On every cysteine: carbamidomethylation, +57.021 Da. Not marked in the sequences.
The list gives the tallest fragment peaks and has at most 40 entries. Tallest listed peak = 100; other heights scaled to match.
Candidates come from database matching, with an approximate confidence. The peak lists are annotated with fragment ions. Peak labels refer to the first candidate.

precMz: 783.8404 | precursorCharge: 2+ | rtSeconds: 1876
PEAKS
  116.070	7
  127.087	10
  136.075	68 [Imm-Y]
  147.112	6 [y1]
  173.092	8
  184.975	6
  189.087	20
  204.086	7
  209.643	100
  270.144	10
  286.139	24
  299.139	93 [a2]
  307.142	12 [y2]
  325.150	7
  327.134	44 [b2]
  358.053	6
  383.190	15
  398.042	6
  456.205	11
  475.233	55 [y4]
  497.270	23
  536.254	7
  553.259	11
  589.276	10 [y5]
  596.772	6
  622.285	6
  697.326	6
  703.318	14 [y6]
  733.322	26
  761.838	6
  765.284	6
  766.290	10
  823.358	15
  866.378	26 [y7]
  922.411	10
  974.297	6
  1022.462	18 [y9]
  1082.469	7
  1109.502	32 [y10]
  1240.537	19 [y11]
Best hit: YYMSGVYNNPACK
Match probability: 99%
Modified residues: only the fixed ones; Elemental formula: C69H99N17O21S2; Precursor mass error: +1.3 ppm; Share of listed intensity explained: 51%; From protein: Counting factor associated protein D (cfaD, Q54TR1); Protein's organism: Dictyostelium discoideum

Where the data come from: Organism of origin: Dictyostelium discoideum. The sample: material: culture supernatant (secretome); treatment: starvation; time: 6 h; medium: phosphate buffer-sorbitol with 100 µM CaCl2. Protease used: trypsin. Note that the instrument was Q Exactive.